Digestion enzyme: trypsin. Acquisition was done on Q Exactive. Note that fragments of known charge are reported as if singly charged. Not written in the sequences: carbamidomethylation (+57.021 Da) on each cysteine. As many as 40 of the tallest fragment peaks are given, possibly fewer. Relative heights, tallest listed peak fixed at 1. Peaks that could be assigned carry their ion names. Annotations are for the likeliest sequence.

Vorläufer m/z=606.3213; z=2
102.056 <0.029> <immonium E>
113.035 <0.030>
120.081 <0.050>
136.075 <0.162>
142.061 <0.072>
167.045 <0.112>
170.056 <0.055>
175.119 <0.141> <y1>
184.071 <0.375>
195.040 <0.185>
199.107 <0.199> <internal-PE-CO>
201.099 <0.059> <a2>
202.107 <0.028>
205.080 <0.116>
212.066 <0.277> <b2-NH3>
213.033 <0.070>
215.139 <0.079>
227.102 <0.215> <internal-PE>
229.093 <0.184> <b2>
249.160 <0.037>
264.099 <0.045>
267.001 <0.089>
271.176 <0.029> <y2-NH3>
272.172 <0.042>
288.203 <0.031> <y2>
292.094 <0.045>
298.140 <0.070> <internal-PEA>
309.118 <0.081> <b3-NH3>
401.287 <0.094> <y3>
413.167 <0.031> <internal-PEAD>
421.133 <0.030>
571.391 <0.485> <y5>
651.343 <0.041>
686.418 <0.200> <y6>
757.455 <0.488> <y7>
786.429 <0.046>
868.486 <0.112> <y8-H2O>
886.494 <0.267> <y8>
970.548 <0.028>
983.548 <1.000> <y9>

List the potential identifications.
NNPEADGIILR
Est. probability: 99%

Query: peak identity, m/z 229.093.
Ion: b2. m/z: 229.093. Corresponds to the first 2 residues (NN), charge 1+.

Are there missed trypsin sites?
No missed sites.

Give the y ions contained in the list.
y1, y2, y3, y5, y6, y7, y8 and y9.